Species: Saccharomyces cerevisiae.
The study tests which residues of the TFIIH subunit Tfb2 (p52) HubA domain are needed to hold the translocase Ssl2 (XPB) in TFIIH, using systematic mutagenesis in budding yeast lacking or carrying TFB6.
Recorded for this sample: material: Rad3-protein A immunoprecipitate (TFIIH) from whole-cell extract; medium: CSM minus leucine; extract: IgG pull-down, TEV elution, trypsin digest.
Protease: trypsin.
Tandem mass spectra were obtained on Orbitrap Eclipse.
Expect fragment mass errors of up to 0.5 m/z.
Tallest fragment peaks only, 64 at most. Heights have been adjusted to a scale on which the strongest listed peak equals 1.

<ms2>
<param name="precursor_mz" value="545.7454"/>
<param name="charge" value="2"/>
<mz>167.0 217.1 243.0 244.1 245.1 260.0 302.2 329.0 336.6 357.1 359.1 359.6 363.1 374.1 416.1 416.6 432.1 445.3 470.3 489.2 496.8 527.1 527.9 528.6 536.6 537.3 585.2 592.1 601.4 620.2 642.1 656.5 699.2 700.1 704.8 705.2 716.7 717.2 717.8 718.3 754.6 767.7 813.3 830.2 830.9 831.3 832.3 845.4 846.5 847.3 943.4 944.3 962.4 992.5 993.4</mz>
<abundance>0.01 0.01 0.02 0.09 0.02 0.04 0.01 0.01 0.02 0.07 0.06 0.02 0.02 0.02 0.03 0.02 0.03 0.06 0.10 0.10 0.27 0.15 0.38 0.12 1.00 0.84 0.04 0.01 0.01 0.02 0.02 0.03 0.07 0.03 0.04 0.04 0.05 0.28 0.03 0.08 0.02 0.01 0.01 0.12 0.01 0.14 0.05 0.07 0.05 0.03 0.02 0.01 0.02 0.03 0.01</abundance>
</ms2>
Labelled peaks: 244.1 y_2 +PK, 432.1 y_4 +GM, 489.2 y_5 +G, 717.2 y_7 +PM, 359.1 y_7^2, 831.3 y_8 +N, 416.1 y_8^2, 260.0 b_2 +QM, 374.1 b_3 +N, 847.3 b_8, 585.2 b_5-NH3, 642.1 b_6-NH3, 699.2 b_7-NH3, 830.2 b_8-NH3, 536.6 precursor-H2O^2, 700.1 b_7-NH3 M+1, 832.3 y_8 M+1
Best hit: QMNPMGGMPK
Probability: 0.99
PTMs: none
Elemental formula: C44H75N13O13S3
Theoretical neutral mass: 1089.4769 Da
Matched intensity: 44%
Cleavages seen: 5 of 9
From protein: Polyadenylate-binding protein, cytoplasmic and nuclear (PAB1, P04147)
Protein positions: 460-469
Protein's organism: Saccharomyces cerevisiae
Observed mass: 1089.476 Da
Peptide ends: one end was not made by the enzyme